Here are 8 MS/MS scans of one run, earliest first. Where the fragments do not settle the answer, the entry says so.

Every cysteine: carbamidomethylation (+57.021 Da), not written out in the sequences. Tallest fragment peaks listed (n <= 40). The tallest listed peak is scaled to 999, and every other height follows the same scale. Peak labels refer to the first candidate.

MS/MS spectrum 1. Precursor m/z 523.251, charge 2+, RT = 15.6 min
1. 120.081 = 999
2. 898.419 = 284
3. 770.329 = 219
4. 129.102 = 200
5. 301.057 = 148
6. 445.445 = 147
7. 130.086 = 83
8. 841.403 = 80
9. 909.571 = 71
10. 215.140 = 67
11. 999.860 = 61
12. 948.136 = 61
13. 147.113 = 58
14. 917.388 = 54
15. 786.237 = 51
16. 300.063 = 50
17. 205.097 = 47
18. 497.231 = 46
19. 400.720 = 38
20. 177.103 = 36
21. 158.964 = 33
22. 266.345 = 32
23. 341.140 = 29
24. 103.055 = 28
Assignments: 147.113 (y1); 841.403 (y7); 898.419 (y8); 205.097 (b2); 129.102 (y1-H2O); 130.086 (y1-NH3); 177.103 (a2); 120.081 (immonium F)
Leading candidate: FGTDAQKEK, carrying a sodium ion in place of a proton (+21.982 Da) at an undetermined site, highly likely, 90%

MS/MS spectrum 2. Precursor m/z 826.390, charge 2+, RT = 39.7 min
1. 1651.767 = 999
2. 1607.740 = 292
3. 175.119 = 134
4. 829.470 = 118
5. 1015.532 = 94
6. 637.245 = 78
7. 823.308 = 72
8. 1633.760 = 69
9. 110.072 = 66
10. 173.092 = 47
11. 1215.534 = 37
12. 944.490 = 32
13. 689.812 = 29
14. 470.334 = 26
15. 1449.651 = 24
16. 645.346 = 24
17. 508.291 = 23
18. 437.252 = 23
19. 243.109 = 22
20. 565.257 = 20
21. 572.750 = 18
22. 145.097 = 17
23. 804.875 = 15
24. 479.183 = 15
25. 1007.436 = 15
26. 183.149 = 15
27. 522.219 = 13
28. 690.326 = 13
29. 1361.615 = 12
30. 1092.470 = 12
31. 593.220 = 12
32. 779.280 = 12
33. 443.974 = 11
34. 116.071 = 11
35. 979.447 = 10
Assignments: 175.119 (y1); 437.252 (y3); 508.291 (y4); 645.346 (y5); 829.470 (y7); 944.490 (y8); 1015.532 (y9); 689.812 (y12++); 173.092 (b2); 522.219 (b5); 637.245 (b6); 823.308 (b8); 1007.436 (b10); 572.750 (b11++); 1215.534 (b12); 1361.615 (y12-NH3); 145.097 (a2); 1651.767 (parent); 110.072 (immonium H)
Leading candidate: TATPEDADAIHAYVR, carrying a sodium ion in place of a proton (+21.982 Da) at an undetermined site, highly likely, 90%

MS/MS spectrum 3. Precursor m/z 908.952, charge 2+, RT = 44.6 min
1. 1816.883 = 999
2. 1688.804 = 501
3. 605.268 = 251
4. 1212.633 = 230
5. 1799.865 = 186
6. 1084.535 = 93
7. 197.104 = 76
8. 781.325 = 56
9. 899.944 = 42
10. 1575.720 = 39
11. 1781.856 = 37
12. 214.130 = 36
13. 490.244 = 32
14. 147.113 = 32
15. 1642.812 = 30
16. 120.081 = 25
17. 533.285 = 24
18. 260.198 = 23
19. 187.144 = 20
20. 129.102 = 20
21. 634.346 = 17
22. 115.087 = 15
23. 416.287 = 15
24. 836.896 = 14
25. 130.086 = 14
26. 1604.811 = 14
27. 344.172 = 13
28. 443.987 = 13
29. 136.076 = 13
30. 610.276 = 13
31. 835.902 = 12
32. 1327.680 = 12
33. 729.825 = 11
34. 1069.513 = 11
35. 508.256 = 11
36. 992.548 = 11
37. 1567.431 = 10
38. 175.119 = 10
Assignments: none made
Leading candidate: not identified

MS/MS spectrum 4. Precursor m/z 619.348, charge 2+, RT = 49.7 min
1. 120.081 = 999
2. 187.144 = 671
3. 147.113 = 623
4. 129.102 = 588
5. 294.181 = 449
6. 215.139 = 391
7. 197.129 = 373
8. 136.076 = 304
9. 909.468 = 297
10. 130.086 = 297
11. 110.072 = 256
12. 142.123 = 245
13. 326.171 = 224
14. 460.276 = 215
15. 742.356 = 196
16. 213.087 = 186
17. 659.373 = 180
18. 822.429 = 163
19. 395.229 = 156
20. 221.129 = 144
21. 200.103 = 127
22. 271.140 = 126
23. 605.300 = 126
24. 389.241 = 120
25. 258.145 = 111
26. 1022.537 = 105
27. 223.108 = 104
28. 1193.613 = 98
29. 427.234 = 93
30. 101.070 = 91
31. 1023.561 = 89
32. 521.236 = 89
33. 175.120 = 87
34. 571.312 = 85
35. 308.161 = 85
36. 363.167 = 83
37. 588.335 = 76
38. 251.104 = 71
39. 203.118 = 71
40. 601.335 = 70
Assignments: 147.113 (y1); 389.241 (y3); 460.276 (y4); 588.335 (y5); 659.373 (y6); 822.429 (y7); 909.468 (y8); 215.139 (b2); 129.102 (y1-H2O); 130.086 (y1-NH3); 258.145 (y2-H2O); 571.312 (y5-NH3); 197.129 (b2-H2O); 187.144 (a2); 200.103 (int AQ); 223.108 (int SY-CO); 251.104 (int SY); 271.140 (int AQA); 363.167 (int YAQ); 101.070 (immonium Q); 136.076 (immonium Y)
Leading candidate: ITLSYAQALEK picked at isotope +1, almost certain, 99%
Calculated mass: 1235.6762 Da

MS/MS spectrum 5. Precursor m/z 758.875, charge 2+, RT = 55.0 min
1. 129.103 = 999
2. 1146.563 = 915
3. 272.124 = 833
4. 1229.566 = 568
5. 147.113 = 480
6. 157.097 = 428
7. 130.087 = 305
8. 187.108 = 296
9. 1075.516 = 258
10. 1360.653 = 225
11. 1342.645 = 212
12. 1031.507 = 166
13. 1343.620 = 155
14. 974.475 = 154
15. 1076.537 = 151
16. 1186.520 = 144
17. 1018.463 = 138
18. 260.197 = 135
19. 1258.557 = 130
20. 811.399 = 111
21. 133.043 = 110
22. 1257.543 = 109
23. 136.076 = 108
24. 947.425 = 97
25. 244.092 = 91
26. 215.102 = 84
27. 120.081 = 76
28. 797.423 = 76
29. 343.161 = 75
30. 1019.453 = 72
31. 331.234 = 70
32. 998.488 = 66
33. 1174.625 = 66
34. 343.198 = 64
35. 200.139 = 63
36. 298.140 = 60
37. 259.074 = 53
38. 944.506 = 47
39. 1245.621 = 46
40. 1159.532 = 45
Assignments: none made
Leading candidate: no confident match

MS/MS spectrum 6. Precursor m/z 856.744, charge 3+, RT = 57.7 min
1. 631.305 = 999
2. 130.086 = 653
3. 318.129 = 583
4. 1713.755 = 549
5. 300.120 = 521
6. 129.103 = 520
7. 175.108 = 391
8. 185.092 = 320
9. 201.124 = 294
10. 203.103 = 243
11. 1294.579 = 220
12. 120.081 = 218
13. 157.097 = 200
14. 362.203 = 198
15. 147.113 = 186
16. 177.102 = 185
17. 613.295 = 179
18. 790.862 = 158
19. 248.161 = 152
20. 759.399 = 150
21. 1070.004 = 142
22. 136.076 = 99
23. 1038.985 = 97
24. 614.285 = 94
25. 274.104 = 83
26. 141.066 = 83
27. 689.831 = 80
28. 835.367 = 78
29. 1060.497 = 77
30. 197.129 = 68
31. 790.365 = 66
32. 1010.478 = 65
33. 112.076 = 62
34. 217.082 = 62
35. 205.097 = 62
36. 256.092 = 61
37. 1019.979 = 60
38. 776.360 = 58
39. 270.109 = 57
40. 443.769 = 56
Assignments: 147.113 (y1); 248.161 (y2); 362.203 (y3); 631.305 (y6); 759.399 (y7); 203.103 (b2); 318.129 (b3); 1294.579 (b12); 129.103 (y1-H2O); 130.086 (y1-NH3); 613.295 (y6-H2O); 1010.478 (y19-NH3++); 1060.497 (y20-H2O++); 185.092 (b2-H2O); 300.120 (b3-H2O); 175.108 (a2); 157.097 (int GV); 217.082 (int TD); 270.109 (int PGD)
Leading candidate: TTDITGTIQLPDGVEMVKPGDNTK plus a calcium ion in place of two protons (+37.947 Da), site not determined, about even, 40%

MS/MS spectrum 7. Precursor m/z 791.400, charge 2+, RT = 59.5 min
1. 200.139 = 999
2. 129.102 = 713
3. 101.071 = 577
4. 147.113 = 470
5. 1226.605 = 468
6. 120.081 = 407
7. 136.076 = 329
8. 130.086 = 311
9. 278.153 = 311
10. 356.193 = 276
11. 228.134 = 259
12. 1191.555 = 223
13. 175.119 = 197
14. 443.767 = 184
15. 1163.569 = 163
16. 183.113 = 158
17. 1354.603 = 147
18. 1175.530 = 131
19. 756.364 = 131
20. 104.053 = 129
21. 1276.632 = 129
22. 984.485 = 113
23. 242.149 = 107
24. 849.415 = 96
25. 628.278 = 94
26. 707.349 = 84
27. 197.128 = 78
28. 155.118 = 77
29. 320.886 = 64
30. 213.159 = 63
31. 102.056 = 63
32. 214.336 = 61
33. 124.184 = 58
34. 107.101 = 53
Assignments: 147.113 (y1); 278.153 (y2); 984.485 (y8); 1226.605 (y10); 228.134 (b2); 356.193 (b3); 1191.555 (b10); 129.102 (y1-H2O); 130.086 (y1-NH3); 200.139 (a2); 1163.569 (a10); 242.149 (int LQ); 101.071 (immonium Q); 102.056 (immonium E); 104.053 (immonium M)
Leading candidate: NLQLEIDTNQLMK, carrying a sodium ion in place of a proton (+21.982 Da) at an undetermined site, highly likely, 90%

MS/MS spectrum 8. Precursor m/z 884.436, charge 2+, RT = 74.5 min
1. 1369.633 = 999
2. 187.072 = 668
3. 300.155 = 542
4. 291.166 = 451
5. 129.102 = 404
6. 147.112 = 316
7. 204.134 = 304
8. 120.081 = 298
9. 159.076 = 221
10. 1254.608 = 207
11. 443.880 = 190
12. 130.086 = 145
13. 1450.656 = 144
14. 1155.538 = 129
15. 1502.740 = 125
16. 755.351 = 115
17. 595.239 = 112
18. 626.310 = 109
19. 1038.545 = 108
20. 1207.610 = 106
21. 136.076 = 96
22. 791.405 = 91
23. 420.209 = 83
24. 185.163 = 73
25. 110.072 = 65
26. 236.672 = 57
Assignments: 147.112 (y1); 204.134 (y2); 291.166 (y3); 626.310 (y6); 755.351 (y7); 1038.545 (y10); 1254.608 (y12); 1369.633 (y13); 791.405 (y15++); 187.072 (b2); 300.155 (b3); 129.102 (y1-H2O); 130.086 (y1-NH3); 159.076 (a2)
Leading candidate: GELVDTDALVEALESGK, carrying a sodium ion in place of a proton (+21.982 Da) at an undetermined site, highly likely, 90%

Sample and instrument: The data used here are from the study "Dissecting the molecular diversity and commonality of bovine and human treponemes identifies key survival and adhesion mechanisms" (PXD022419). The sample: material: cell pellet. The enzyme used for digestion was trypsin. The spectra were recorded on Q Exactive.